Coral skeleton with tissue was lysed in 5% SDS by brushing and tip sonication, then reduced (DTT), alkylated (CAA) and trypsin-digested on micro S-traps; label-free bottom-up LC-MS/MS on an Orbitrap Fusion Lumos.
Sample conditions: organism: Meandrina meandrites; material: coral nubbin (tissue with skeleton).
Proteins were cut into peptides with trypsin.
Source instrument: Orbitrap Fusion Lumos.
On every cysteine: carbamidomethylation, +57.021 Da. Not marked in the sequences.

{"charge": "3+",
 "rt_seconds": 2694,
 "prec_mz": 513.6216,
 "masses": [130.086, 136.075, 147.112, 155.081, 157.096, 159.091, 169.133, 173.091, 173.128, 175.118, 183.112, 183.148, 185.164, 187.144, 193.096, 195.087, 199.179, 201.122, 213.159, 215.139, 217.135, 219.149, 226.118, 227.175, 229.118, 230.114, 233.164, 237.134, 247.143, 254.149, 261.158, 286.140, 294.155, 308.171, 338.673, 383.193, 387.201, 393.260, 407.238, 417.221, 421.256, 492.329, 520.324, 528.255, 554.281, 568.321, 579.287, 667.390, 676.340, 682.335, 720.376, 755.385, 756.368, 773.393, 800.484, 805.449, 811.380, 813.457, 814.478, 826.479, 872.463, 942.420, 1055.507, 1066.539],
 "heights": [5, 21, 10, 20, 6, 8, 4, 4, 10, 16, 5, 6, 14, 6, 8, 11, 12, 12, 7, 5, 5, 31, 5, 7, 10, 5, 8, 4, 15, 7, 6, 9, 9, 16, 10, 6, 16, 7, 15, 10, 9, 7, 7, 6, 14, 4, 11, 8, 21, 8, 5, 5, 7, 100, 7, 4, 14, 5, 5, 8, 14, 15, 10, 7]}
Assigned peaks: 175.12 is y1 +R | 226.12 is y3^2 +FE | 579.29 is y5 +GA | 676.34 is y6 +P | 338.67 is y6^2 | 773.39 is y7 +P | 387.20 is y7^2 | 872.46 is y8 +V | 1066.54 is y10 +GH | 247.14 is b2 +VF | 667.39 is b6 | 755.39 is y7-H2O | 756.37 is y7-NH3 | 219.15 is a2 | 294.16 is int GHV | 308.17 is int IGH | 407.24 is int IGHV | 421.26 is int IIGH
Best hit: VFIIGHVPPGAFER
ID confidence: very high
PTMs: none
Monoisotopic mass: 1537.8405 Da
Error: +1.6 ppm
Share of listed intensity explained: 45%
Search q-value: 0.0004
Observed mass: 1537.843 Da